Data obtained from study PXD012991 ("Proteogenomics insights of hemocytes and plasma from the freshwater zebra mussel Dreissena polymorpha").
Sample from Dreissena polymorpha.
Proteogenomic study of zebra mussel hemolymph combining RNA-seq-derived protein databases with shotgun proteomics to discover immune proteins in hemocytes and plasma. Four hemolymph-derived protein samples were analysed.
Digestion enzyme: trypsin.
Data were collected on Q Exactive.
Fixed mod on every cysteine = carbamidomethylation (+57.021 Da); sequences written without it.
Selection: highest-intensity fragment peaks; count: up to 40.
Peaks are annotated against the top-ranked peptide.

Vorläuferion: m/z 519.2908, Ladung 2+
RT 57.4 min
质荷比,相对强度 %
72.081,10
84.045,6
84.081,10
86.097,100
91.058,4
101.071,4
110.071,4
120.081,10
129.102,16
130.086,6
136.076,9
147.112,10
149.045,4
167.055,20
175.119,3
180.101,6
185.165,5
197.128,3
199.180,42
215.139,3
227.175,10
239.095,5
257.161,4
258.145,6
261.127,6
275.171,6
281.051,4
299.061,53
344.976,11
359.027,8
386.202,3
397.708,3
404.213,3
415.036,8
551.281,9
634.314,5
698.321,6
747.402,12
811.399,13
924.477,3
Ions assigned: [(147.112, "y1 +K"), (275.171, "y2 +Q"), (404.213, "y3 +E"), (551.281, "y4 +F"), (698.321, "y5 +M[+15.9949]"), (811.399, "y6 +L"), (924.477, "y7 +I"), (227.175, "b2 +LI"), (129.102, "y1-H2O"), (130.086, "y1-NH3"), (257.161, "y2-H2O"), (258.145, "y2-NH3"), (386.202, "y3-H2O"), (634.314, "y5-CH4SO"), (747.402, "y6-CH4SO"), (199.180, "a2"), (261.127, "internal LM[+15.9949]"), (84.045, "E-H2O immonium"), (84.081, "K-NH3 immonium"), (86.097, "L/I immonium"), (101.071, "Q immonium"), (120.081, "F immonium")]
Assignment: LILM[+15.9949]FEQK
Probability correct: 0.99
Mods: oxidation on M4
Formula: C48H80N10O13S
Theoretical neutral mass: 1036.5627 Da
Precursor mass error: +4.2 ppm
Intensity explained: 64%
Bonds covered: 7 of 7
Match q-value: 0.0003
Taxon: Dreissena polymorpha
Neutral mass: 1036.567 Da
Stretches of unproven order: none